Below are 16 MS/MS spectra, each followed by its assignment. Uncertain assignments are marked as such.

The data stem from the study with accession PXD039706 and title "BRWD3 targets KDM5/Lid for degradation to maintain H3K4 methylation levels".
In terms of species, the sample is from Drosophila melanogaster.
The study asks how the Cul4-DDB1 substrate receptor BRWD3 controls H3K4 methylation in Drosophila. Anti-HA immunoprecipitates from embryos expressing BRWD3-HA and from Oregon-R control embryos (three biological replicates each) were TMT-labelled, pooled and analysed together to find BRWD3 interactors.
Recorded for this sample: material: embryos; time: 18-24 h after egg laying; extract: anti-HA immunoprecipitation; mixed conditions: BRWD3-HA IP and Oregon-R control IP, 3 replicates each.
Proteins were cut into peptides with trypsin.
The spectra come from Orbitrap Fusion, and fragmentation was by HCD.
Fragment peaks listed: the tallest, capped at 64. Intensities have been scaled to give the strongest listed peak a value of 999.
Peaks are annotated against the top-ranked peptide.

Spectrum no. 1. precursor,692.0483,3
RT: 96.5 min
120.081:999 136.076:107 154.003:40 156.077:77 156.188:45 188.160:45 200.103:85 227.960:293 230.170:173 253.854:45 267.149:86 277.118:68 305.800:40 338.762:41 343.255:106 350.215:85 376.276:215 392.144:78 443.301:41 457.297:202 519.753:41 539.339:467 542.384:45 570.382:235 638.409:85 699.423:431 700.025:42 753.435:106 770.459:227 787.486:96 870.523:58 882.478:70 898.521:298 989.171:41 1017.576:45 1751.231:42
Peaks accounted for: 120.081 -> immonium F, 136.076 -> immonium Y, 200.103 -> internal AQ, 230.170 -> whole tag, 277.118 -> internal FE, 343.255 -> b1, 376.276 -> y1, 392.144 -> internal FED, 457.297 -> b2, 539.339 -> y2, 542.384 -> a3, 570.382 -> b3, 638.409 -> y3, 699.423 -> b4, 753.435 -> y4, 770.459 -> b5, 870.523 -> a6, 882.478 -> y5, 898.521 -> b6
Proposed peptide: [TMT6plex]-LNIEAQFFEDVYK[TMT6plex]
How sure: 0.99
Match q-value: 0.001

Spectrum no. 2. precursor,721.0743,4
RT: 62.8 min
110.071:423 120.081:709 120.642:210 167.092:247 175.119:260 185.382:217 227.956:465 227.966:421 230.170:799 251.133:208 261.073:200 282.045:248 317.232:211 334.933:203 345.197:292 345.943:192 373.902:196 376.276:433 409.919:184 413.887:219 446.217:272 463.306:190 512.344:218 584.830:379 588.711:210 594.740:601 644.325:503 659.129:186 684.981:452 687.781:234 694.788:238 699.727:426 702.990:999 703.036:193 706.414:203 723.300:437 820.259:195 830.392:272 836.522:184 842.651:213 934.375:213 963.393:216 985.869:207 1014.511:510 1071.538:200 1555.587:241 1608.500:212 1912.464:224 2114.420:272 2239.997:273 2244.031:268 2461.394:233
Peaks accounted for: 110.071 -> immonium H, 120.081 -> immonium F, 175.119 -> y1, 230.170 -> whole tag, 345.197 -> b1, 594.740 -> b8^2, 644.325 -> y5, 687.781 -> b9^2, 723.300 -> b10^2, 1014.511 -> y9
Proposed peptide: [TMT6plex]-DQGH[Carbamidomethyl]C[Carbamidomethyl]GSC[Carbamidomethyl]WAFSSTGALEGQHFR
How sure: 0.35
Not ruled out: other (confidence 0.65)

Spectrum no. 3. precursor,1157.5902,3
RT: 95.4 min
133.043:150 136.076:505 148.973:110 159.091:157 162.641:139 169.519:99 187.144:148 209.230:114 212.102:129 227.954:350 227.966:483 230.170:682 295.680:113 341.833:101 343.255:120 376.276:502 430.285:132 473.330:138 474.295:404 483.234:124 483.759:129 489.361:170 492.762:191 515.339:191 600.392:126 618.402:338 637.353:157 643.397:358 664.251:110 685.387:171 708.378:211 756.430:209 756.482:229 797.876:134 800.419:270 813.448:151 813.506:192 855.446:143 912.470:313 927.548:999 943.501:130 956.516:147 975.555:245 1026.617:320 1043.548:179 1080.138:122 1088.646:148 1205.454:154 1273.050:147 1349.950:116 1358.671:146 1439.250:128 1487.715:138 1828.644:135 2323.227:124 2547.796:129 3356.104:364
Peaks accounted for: 133.043 -> immonium C(cam), 136.076 -> immonium Y, 159.091 -> immonium W, 230.170 -> whole tag, 343.255 -> b1, 376.276 -> y1, 474.295 -> b2, 489.361 -> y2, 600.392 -> y3-H2O, 618.402 -> y3, 685.387 -> b4, 756.430 -> b5, 813.448 -> b6, 975.555 -> y6, 1088.646 -> y7, 1358.671 -> b11, 1487.715 -> b12
Proposed peptide: [TMT6plex]-LMPNAGNGC[Carbamidomethyl]TLENYTWTQTLEEVELK[TMT6plex] isolated at M+1
How sure: 0.90
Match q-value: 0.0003

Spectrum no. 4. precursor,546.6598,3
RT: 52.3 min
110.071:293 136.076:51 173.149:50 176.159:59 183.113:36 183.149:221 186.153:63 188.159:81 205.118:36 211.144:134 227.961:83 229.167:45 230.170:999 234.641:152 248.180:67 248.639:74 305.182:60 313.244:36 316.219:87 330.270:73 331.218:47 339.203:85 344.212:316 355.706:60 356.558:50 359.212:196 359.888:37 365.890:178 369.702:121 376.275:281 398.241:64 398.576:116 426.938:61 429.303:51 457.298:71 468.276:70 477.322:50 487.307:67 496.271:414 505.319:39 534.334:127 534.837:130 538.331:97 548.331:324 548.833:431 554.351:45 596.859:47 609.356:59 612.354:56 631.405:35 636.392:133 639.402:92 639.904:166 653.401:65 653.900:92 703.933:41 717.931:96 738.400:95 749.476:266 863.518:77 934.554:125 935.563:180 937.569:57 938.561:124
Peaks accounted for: 110.071 -> immonium H, 205.118 -> y2, 230.170 -> whole tag, 248.639 -> b2^2, 305.182 -> b3^2, 331.218 -> a1, 339.203 -> internal PIQ, 359.212 -> b1, 369.702 -> b4^2, 468.276 -> a2, 496.271 -> b2, 548.331 -> b5^2, 548.833 -> b5^2 iso1, 596.859 -> b6^2, 609.356 -> b3, 653.401 -> b7^2, 653.900 -> b7^2 iso1, 738.400 -> b4
Proposed peptide: [TMT6plex]-EHLEK[TMT6plex]PIQVS
How sure: 0.99
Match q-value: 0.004

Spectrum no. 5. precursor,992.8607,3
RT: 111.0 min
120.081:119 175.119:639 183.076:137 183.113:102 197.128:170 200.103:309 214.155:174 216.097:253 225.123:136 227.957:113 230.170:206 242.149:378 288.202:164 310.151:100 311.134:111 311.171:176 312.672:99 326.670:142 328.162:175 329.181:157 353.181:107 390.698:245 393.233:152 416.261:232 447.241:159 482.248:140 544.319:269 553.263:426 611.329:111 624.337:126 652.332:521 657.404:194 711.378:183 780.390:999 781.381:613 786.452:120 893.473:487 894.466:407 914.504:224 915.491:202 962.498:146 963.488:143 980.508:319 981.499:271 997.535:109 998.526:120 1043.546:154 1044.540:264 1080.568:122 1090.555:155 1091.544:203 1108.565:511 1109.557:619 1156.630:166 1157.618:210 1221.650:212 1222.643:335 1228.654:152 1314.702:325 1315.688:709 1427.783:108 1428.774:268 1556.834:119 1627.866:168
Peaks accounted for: 175.119 -> y1, 200.103 -> internal QA, 214.155 -> internal QL-CO, 216.097 -> internal SQ, 230.170 -> whole tag, 242.149 -> internal QL, 288.202 -> y2, 311.171 -> internal QLS-H2O, 328.162 -> internal QAQ, 329.181 -> internal QLS, 393.233 -> b1, 416.261 -> y3, 544.319 -> y4, 553.263 -> b2, 624.337 -> a3, 652.332 -> b3, 657.404 -> y5, 780.390 -> b4, 786.452 -> y6, 893.473 -> b5, 915.491 -> y7, 962.498 -> b6-H2O, 963.488 -> b6-NH3, 980.508 -> b6, 1044.540 -> y8, 1080.568 -> a7, 1090.555 -> b7-H2O, 1091.544 -> b7-NH3, 1108.565 -> b7, 1157.618 -> y9, 1221.650 -> b8, 1228.654 -> y10, 1315.688 -> y11, 1428.774 -> y12, 1556.834 -> y13, 1627.866 -> y14
Proposed peptide: [TMT6plex]-YC[Carbamidomethyl]VQLSQIQAQISALEEQ[Deamidated]LQQIR
How sure: 0.95

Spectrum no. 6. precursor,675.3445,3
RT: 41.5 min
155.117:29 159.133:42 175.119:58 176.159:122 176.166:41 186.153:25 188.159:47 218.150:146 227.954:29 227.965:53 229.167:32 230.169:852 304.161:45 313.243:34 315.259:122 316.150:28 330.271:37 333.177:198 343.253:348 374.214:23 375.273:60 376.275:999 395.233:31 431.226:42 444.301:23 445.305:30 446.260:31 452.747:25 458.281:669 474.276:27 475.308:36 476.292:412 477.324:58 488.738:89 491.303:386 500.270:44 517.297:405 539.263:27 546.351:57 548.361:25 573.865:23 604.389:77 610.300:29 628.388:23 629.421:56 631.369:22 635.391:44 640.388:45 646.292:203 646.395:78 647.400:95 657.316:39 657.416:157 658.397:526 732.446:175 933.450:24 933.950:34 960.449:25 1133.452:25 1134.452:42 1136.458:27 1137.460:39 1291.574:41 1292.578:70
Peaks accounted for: 230.169 -> whole tag, 376.275 -> y1, 431.226 -> b5^2, 477.324 -> y2, 488.738 -> b6^2, 548.361 -> y3, 635.391 -> y4, 646.292 -> b9^2, 732.446 -> y5, 1291.574 -> b9, 1292.578 -> b9 iso1
Proposed peptide: [TMT6plex]-SC[Carbamidomethyl]LRDDEADPSATK[TMT6plex] isolated at M+1
How sure: 0.99
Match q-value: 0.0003

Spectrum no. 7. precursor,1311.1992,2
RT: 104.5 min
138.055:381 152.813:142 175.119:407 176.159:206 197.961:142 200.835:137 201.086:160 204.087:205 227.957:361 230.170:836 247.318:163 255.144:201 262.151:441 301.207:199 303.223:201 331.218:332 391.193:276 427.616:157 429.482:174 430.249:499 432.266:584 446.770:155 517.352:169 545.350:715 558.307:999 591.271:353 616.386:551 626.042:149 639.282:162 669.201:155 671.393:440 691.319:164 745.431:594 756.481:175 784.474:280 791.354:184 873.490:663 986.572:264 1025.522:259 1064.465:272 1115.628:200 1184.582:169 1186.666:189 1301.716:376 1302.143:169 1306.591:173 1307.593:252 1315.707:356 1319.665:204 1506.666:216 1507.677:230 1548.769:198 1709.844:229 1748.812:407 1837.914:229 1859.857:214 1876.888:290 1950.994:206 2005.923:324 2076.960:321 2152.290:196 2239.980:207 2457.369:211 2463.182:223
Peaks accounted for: 175.119 -> y1, 230.170 -> whole tag, 255.144 -> y2-NH3, 301.207 -> b1, 430.249 -> b2, 558.307 -> b3, 671.393 -> b4, 756.481 -> a5, 784.474 -> b5, 1301.716 -> y12, 1319.665 -> b9
Proposed peptide: [TMT6plex]-AEQLLQEYDAVLLTTGSTWPR isolated at M+1
How sure: 0.90
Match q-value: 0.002

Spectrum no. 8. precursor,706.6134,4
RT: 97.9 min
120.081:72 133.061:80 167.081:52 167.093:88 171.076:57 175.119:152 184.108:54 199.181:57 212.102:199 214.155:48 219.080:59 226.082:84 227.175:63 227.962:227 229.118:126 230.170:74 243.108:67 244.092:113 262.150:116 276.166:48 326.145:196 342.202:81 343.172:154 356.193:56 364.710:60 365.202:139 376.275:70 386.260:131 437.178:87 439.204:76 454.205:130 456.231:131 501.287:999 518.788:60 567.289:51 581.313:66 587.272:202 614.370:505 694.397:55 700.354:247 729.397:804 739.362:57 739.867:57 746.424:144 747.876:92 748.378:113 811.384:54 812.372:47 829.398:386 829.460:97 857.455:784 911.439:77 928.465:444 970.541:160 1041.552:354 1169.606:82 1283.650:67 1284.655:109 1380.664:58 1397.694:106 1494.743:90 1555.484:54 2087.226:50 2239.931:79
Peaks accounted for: 175.119 -> y1, 184.108 -> internal PN-CO, 199.181 -> internal LL-CO, 212.102 -> internal PN, 227.175 -> internal LL, 229.118 -> internal DL, 230.170 -> whole tag, 243.108 -> internal NQ, 244.092 -> internal DQ, 262.150 -> y2, 326.145 -> internal PNN, 342.202 -> internal LLD, 356.193 -> internal NQL, 386.260 -> b2, 439.204 -> y3-NH3, 454.205 -> internal PNNQ, 456.231 -> y3, 501.287 -> b3, 567.289 -> internal PNNQL, 587.272 -> y4, 614.370 -> b4, 700.354 -> y5, 729.397 -> b5, 739.362 -> y12-NH3^2, 739.867 -> y12-NH3^2 iso1, 747.876 -> y12^2, 748.378 -> y12^2 iso1, 811.384 -> y6-H2O, 812.372 -> y6-NH3, 829.398 -> y6, 829.460 -> a6, 857.455 -> b6, 911.439 -> y7-NH3, 928.465 -> y7, 970.541 -> b7, 1041.552 -> y8, 1169.606 -> y9, 1283.650 -> y10, 1380.664 -> y11-NH3, 1397.694 -> y11, 1494.743 -> y12
Proposed peptide: [TMT6plex]-GVDLDQLLDMPNNQLVELMH[Carbamidomethyl]SR
How sure: 0.75
Not ruled out: other (confidence 0.25)

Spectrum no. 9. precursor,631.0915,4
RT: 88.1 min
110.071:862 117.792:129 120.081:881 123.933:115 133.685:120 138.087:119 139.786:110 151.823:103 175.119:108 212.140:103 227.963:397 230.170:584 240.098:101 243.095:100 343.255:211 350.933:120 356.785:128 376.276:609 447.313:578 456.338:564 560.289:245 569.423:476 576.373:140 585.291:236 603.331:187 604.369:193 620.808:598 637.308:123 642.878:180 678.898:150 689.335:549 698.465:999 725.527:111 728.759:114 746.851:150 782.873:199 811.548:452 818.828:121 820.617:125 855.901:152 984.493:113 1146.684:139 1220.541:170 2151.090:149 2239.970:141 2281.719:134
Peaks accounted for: 110.071 -> immonium H, 120.081 -> immonium F, 230.170 -> whole tag, 343.255 -> b1, 376.276 -> y1, 447.313 -> y2, 456.338 -> b2, 569.423 -> b3, 585.291 -> y10^2, 620.808 -> y11^2, 689.335 -> y12^2, 698.465 -> b4, 746.851 -> y13^2, 811.548 -> b5, 855.901 -> y15^2, 984.493 -> y8
Proposed peptide: [TMT6plex]-LLIEIFADHAGQSGGGEQAK[TMT6plex] + a sodium ion in place of a proton (+21.982 Da) (site open)
How sure: 0.90

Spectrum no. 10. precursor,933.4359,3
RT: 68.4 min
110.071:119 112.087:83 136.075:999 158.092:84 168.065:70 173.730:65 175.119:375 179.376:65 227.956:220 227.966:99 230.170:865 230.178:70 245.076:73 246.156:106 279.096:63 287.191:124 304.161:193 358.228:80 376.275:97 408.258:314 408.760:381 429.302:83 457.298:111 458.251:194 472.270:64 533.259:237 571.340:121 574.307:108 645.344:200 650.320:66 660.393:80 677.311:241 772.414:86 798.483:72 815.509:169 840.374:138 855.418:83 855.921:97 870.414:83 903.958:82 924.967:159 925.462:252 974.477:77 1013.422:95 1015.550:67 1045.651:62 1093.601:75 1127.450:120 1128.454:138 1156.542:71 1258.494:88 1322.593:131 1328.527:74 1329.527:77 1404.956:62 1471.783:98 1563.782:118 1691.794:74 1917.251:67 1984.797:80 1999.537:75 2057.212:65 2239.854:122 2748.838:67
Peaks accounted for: 112.087 -> immonium R-NH3, 136.075 -> immonium Y, 158.092 -> y1-NH3, 175.119 -> y1, 230.170 -> whole tag, 287.191 -> b1, 408.258 -> y4^2, 408.760 -> y4^2 iso1, 458.251 -> y3, 533.259 -> b3, 645.344 -> y8-NH3^2, 677.311 -> b5, 798.483 -> y4-NH3, 815.509 -> y4, 840.374 -> b6, 1093.601 -> y6, 1127.450 -> b9, 1128.454 -> b9 iso1
Proposed peptide: [TMT6plex]-GMDSGYGDDEAYNVYDK[TMT6plex]PWR isolated at M+2
How sure: 0.60
Not ruled out: [TMT6plex]-GMDSGYGDDEAYN[Deamidated]VYDK[TMT6plex]PWR isolated at M+1 (confidence 0.30)
The 1 Da shift has two readings: isotope or deamidation.

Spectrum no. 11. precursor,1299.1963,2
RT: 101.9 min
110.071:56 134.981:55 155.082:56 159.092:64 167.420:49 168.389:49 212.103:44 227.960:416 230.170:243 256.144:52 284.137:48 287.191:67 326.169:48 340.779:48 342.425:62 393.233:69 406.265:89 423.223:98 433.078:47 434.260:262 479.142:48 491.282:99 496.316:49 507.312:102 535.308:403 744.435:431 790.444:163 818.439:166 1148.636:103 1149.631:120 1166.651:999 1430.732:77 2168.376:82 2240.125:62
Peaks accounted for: 155.082 -> internal PG, 159.092 -> immonium W, 230.170 -> whole tag, 256.144 -> internal PW-CO, 284.137 -> internal PW, 287.191 -> b1, 326.169 -> internal PLD, 406.265 -> a2, 423.223 -> internal DPPL, 434.260 -> b2, 507.312 -> a3, 535.308 -> b3, 744.435 -> y6, 790.444 -> a5, 818.439 -> b5, 1148.636 -> y10-H2O, 1149.631 -> y10-NH3, 1166.651 -> y10, 1430.732 -> b11
Proposed peptide: [TMT6plex]-GFTPWPGMIVDPPLDLLSQQR isolated at M+1
How sure: 0.90
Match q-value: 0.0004

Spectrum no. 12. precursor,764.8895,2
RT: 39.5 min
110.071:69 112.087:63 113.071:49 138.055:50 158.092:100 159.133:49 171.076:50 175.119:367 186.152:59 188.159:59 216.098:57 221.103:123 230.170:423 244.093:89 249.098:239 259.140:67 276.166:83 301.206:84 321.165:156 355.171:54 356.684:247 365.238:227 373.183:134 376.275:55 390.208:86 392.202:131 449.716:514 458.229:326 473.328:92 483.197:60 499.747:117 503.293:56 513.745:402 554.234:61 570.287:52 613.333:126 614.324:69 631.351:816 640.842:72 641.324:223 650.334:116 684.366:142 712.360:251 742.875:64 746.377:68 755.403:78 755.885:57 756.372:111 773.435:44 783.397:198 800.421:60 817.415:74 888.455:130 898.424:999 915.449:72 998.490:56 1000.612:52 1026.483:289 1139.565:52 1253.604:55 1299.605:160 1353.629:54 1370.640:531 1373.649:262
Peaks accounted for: 110.071 -> immonium H, 112.087 -> immonium R-NH3, 158.092 -> y1-NH3, 175.119 -> y1, 216.098 -> internal NT, 230.170 -> whole tag, 244.093 -> internal DQ, 259.140 -> y2-NH3, 276.166 -> y2, 373.183 -> y3-NH3, 390.208 -> y3, 392.202 -> b5^2, 449.716 -> b6^2, 503.293 -> y4, 513.745 -> b7^2, 570.287 -> b8^2, 613.333 -> a3, 614.324 -> y5-NH3, 631.351 -> y5, 641.324 -> b3, 684.366 -> a4, 712.360 -> b4, 746.377 -> y6, 755.403 -> a5, 755.885 -> p-H2O^2, 756.372 -> p-NH3^2, 783.397 -> b5, 817.415 -> y7, 888.455 -> y8, 898.424 -> b6, 998.490 -> a7, 1026.483 -> b7, 1139.565 -> b8, 1253.604 -> b9
Proposed peptide: [TMT6plex]-Q[Ammonia-loss]HYAADQINTR
How sure: 0.70
Not ruled out: other (confidence 0.30)

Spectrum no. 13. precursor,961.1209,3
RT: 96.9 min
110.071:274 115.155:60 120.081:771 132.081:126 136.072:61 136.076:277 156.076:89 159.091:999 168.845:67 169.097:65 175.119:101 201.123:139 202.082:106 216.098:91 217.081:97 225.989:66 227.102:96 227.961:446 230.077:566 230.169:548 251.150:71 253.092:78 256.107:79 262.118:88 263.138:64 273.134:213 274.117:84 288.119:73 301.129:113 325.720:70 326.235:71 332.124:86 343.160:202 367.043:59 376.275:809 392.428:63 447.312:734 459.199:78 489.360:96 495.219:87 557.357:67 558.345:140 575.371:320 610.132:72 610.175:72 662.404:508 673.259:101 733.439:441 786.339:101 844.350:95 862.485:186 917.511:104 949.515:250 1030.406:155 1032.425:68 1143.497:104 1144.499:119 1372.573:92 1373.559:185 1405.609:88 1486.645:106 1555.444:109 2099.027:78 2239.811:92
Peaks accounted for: 110.071 -> immonium H, 120.081 -> immonium F, 159.091 -> immonium W, 202.082 -> a2, 216.098 -> internal SQ, 217.081 -> internal SE, 230.077 -> b2, 230.169 -> whole tag, 251.150 -> internal HL, 253.092 -> internal DH, 256.107 -> internal WS-H2O, 262.118 -> internal FN, 273.134 -> internal NW-CO, 274.117 -> internal WS, 288.119 -> internal SEA, 301.129 -> internal NW, 343.160 -> b3, 376.275 -> y1, 447.312 -> y2, 495.219 -> internal DHLE, 557.357 -> y3-H2O, 558.345 -> y3-NH3, 575.371 -> y3, 662.404 -> y4, 733.439 -> y5, 862.485 -> y6, 949.515 -> y7, 1372.573 -> b12
Proposed peptide: NDIGEFSDHLEDLFNWSEASQAK[TMT6plex]
How sure: 0.90
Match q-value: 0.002

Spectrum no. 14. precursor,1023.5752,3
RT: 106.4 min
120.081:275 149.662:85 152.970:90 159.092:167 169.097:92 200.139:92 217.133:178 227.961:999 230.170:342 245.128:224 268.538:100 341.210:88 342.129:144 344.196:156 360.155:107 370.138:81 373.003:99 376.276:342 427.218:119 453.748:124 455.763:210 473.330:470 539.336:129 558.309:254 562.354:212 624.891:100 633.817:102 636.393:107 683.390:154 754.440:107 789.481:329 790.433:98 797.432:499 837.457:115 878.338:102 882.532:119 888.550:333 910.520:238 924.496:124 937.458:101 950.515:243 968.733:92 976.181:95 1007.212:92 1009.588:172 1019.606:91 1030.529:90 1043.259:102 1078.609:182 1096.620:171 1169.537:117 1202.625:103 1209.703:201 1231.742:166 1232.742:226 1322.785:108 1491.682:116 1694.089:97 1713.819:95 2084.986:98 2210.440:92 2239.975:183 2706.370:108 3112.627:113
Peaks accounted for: 120.081 -> immonium F, 159.092 -> immonium W, 230.170 -> whole tag, 344.196 -> internal PFV, 360.155 -> internal DPF, 376.276 -> y1, 562.354 -> y2, 683.390 -> b4, 789.481 -> y4, 797.432 -> b5, 888.550 -> y5, 910.520 -> b6, 1009.588 -> b7, 1078.609 -> b8-H2O, 1096.620 -> b8, 1209.703 -> b9, 1231.742 -> y8, 1232.742 -> y8 iso1, 1322.785 -> b10
Proposed peptide: [TMT6plex]-PLNENIVSLLQGSQDPFVVNIWK[TMT6plex]
How sure: 0.99
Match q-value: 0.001

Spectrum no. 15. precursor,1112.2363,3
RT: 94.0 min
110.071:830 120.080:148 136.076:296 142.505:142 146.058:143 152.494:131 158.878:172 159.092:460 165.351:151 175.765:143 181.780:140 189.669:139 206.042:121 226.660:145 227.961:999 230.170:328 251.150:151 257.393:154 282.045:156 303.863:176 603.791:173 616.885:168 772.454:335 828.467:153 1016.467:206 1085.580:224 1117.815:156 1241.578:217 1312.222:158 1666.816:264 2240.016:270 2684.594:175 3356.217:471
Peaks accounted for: 110.071 -> immonium H, 120.080 -> immonium F, 159.092 -> immonium W, 230.170 -> whole tag, 772.454 -> b5, 1016.467 -> y10, 1085.580 -> b8, 1241.578 -> y12
Proposed peptide: [TMT6plex]-LWAATPDTWLHFPVDLPQPQEANASGSR isolated at M+1
How sure: 0.60
Not ruled out: other (confidence 0.40)

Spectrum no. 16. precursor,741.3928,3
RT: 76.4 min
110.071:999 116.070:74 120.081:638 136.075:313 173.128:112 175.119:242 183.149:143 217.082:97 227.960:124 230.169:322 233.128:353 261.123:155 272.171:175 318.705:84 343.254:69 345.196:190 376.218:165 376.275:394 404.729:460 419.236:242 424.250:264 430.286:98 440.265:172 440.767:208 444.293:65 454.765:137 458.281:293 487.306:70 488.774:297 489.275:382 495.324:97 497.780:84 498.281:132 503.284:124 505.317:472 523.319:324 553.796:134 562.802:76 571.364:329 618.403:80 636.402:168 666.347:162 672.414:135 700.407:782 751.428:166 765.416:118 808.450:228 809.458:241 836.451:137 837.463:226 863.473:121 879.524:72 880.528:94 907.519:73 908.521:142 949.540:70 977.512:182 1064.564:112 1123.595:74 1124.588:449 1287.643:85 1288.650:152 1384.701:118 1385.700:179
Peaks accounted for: 110.071 -> immonium H, 120.081 -> immonium F, 136.075 -> immonium Y, 175.119 -> y1, 230.169 -> whole tag, 233.128 -> internal PY-CO, 261.123 -> internal PY, 345.196 -> b1, 419.236 -> b5^2, 430.286 -> a2, 440.265 -> b2-H2O, 444.293 -> y4, 458.281 -> b2, 571.364 -> b3, 672.414 -> a4, 700.407 -> b4, 837.463 -> b5, 863.473 -> y8, 977.512 -> y9, 1124.588 -> y10, 1287.643 -> y11, 1288.650 -> y11 iso1, 1384.701 -> y12, 1385.700 -> y12 iso1
Proposed peptide: [TMT6plex]-DILEHPYFNGFQSGLVR isolated at M+1
How sure: 0.99
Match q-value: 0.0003